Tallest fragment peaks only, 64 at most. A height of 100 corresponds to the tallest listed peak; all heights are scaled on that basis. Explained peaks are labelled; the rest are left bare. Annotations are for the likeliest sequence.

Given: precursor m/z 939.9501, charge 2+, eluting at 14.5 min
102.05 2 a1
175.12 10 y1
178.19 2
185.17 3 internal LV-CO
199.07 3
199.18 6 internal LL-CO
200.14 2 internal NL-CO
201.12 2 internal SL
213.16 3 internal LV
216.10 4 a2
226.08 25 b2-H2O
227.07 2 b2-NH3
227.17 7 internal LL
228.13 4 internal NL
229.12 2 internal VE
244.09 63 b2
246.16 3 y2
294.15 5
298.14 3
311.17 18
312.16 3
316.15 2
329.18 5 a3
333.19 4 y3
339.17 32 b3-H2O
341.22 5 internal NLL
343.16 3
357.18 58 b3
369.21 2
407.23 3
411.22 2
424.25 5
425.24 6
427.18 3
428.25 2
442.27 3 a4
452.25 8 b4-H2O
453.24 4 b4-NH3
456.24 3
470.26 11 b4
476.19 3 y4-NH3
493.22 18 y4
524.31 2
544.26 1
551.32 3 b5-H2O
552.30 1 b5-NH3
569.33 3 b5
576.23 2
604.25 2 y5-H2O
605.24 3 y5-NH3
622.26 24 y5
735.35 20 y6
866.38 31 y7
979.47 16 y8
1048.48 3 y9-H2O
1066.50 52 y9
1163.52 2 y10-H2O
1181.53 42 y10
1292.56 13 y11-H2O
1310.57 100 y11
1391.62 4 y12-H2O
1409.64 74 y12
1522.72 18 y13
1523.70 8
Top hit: ENLLVEDSLMIEC[+57.0215]SAR (high)
Precursor mass error: -0.3 ppm; Bonds covered: 14 of 15; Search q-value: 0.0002; Stretches of unproven order: E1-N2

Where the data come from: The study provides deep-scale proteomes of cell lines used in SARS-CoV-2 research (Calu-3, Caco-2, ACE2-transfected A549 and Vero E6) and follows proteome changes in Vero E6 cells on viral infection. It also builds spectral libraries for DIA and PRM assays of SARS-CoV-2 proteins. Proteins were subjected to digestion with trypsin. Measurements were performed with Orbitrap Fusion Lumos as the instrument.